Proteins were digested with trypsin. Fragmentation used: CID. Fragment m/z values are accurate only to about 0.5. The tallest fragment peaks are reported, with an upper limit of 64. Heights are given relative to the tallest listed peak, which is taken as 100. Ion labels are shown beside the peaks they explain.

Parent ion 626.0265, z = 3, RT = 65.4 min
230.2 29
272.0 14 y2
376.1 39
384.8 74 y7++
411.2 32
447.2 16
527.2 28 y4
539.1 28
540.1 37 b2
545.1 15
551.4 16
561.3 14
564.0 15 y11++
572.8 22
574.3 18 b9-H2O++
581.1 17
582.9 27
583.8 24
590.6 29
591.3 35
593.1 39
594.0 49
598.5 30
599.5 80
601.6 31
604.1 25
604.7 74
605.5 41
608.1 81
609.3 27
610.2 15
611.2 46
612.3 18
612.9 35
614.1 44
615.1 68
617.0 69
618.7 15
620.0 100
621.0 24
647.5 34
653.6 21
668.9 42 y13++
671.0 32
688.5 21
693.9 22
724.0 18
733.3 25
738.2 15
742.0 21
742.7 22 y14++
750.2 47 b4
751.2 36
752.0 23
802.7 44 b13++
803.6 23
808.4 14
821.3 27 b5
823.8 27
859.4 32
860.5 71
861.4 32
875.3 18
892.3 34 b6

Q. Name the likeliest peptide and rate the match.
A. [TMT6plex]-YFPLAASEGLAVRPR, probability 99%

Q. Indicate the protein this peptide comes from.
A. Ankyrin repeat and SAM domain-containing protein 1A (Anks1a, P59672), residues 444 to 458 (not unique: other genes encoding it, 1).

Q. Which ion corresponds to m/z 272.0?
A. Assignment for m/z 272.0: y2, i.e. the last 2 residues (PR), charge 1+.

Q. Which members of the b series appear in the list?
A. b2, b4, b5, b6 and b13.